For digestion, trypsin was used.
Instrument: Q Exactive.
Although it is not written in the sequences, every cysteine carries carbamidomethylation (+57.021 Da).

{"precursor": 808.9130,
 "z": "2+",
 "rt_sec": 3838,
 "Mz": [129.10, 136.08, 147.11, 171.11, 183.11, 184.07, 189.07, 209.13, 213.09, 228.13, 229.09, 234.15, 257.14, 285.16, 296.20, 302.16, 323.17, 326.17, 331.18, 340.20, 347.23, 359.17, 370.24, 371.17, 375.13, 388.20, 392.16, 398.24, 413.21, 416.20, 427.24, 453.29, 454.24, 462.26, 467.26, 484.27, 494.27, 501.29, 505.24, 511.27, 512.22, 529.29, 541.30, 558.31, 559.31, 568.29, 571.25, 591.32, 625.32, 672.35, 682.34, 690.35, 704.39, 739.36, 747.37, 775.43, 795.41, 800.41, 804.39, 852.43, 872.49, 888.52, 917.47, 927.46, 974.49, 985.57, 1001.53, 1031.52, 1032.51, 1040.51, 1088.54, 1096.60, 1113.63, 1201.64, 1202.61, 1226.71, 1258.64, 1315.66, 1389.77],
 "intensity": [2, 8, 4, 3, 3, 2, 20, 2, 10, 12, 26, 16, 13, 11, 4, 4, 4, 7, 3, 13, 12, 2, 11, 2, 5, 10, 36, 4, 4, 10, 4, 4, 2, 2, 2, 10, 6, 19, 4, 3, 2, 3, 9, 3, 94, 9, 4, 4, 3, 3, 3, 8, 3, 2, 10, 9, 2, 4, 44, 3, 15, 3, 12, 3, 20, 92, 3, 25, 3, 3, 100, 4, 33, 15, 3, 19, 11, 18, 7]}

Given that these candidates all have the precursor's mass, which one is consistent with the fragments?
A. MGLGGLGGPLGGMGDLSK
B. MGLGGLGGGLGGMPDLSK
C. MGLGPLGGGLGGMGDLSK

B, i.e. MGLGGLGGGLGGMPDLSK.

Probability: 0.99
Explained peaks: [(147.11, "y1"), (234.15, "y2"), (347.23, "y3"), (462.26, "y4"), (559.31, "y5"), (690.35, "y6"), (747.37, "y7"), (804.39, "y8"), (917.47, "y9"), (974.49, "y10"), (1031.52, "y11"), (1088.54, "y12"), (1201.64, "y13"), (1258.64, "y14"), (1315.66, "y15"), (189.07, "b2"), (302.16, "b3"), (359.17, "b4"), (416.20, "b5"), (529.29, "b6"), (927.46, "b12"), (129.10, "y1-H2O"), (541.30, "y5-H2O"), (672.35, "y6-H2O"), (511.27, "b6-H2O"), (568.29, "b7-H2O"), (625.32, "b8-H2O"), (682.34, "b9-H2O"), (795.41, "b10-H2O"), (852.43, "b11-H2O"), (1040.51, "b13-H2O"), (331.18, "a4"), (388.20, "a5"), (501.29, "a6"), (800.41, "precursor-NH3^2"), (171.11, "GL internal"), (213.09, "PD internal"), (228.13, "GLG internal"), (285.16, "GLGG internal"), (326.17, "PDL internal"), (413.21, "PDLS internal")]
Further peaks fit a co-eluting peptide: NNYLQPLALSLSER (2+), giving b2 229.09, b3 392.16, b4 505.24, y6 704.39, y7 775.43, y8 888.52, y9 985.57, y10 1113.63, y11 1226.71, y12 1389.77